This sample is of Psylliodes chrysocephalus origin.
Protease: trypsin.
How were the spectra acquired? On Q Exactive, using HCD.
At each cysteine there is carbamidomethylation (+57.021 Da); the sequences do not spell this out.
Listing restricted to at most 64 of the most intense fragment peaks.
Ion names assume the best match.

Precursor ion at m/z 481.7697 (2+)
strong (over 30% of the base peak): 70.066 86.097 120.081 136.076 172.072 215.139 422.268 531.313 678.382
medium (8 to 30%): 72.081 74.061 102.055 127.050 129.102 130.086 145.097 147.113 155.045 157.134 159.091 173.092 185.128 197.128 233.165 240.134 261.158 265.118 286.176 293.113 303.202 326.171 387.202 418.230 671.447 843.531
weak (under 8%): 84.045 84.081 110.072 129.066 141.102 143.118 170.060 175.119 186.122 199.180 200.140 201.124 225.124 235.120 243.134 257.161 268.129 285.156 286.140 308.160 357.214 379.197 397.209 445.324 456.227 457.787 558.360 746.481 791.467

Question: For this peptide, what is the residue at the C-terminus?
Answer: K, lysine.

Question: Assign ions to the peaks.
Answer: immonium V at 72.081; immonium K-NH3 at 84.081; immonium L/I at 86.097; immonium F at 120.081; y1-H2O at 129.102; y1-NH3 at 130.086; y1 at 147.113; b2-NH3 at 155.045; b2 at 172.072; IF-CO internal at 233.165; a3 at 257.161; IF internal at 261.158; b3-NH3 at 268.129; b3 at 285.156; IDG internal at 286.140; y3-NH3 at 286.176; y3 at 303.202; y4 at 418.230; y5 at 531.313; y6 at 678.382; y7 at 791.467

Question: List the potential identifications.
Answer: GNIFIDGVK
Certainty: almost certain

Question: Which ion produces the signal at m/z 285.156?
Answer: The ion observed at m/z 285.156 is b3. It represents the first 3 residues (GNI), charge 1+.

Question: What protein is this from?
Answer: ABC-type glutathione-S-conjugate transporter (PSYICH_LOCUS5655, A0A9P0G7P5), residues 1539 to 1547 (shared; other genes: 1).

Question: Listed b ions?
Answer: b2 and b3.

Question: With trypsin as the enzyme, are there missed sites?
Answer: None.